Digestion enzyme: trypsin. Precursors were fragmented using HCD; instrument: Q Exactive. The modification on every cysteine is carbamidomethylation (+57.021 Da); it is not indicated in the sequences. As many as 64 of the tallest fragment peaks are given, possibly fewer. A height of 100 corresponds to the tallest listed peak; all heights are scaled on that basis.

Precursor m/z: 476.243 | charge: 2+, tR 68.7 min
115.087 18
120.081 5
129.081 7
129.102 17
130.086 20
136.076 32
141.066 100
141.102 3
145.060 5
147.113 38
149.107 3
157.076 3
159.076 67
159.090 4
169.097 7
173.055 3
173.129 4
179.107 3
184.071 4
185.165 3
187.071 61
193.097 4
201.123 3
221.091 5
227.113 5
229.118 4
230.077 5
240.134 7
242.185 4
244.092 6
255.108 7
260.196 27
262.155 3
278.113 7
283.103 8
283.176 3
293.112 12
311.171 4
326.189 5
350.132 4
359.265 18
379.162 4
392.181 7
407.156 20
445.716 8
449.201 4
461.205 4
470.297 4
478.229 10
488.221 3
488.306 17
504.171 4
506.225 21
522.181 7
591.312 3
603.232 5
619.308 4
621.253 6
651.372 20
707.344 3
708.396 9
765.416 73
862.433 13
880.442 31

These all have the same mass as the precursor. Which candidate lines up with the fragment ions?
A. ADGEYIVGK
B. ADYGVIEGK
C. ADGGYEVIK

Choose C, ADGGYEVIK.

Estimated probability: 0.99
Ions assigned: 147.113 y_1 +K | 260.196 y_2 +I | 359.265 y_3 +V | 488.306 y_4 +E | 651.372 y_5 +Y | 326.189 y_5^2+ | 708.396 y_6 +G | 765.416 y_7 +G | 880.442 y_8 +D | 187.071 b_2 +AD | 244.092 b_3 +G | 129.102 y_1-H2O | 130.086 y_1-NH3 | 242.185 y_2-H2O | 470.297 y_4-H2O | 862.433 y_8-H2O | 283.103 b_4-H2O | 159.076 a_2 | 145.060 int(DG-CO) | 173.055 int(DG) | 193.097 int(GY-CO) | 201.123 int(EV-CO) | 221.091 int(GY) | 229.118 int(EV) | 230.077 int(DGG) | 278.113 int(GGY) | 293.112 int(YE) | 350.132 int(GYE) | 392.181 int(YEV) | 407.156 int(GGYE) | 449.201 int(GYEV) | 136.076 immonium Y